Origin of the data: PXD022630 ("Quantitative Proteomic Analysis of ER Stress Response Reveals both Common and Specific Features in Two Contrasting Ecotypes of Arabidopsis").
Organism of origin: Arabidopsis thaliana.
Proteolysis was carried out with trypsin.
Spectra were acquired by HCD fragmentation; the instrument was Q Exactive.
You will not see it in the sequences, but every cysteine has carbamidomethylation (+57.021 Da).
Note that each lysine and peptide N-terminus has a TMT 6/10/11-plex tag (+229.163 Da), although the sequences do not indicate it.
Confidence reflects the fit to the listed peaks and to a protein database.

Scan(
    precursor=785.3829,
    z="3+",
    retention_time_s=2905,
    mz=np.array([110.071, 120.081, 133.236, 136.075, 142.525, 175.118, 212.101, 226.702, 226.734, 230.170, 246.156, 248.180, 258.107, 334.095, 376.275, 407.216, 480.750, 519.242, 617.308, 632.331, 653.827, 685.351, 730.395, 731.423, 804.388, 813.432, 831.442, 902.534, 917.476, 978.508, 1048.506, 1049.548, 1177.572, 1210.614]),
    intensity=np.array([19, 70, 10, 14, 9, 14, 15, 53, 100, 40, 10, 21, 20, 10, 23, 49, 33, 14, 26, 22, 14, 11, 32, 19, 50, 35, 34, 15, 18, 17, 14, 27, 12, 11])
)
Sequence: NDGTITFAQEMLGDLSGEAR (high)
Modified residues: only the fixed ones
Molecular formula: C96[13C]4H161N26[15N]O36S
Theoretical neutral mass: 2353.1423 Da
Error: -6.5 ppm
Share of listed intensity explained: 52%
Bonds covered: 12 of 19
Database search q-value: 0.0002
Observed mass: 2353.127 Da
Residues whose order the peaks leave open: N1-T4, Q9-E10, G13-D14, S16-E18
Annotation:
- imm F, 120.081
- y1, 175.118
- whole tag, 230.170
- y2, 246.156
- QE internal, 258.107
- y5, 519.242
- b4, 617.308
- y6, 632.331
- b5, 730.395
- y8, 804.388
- b6-H2O, 813.432
- b6, 831.442
- y9, 917.476
- b7, 978.508
- y10, 1048.506
- b8, 1049.548
- precursor++, 1177.572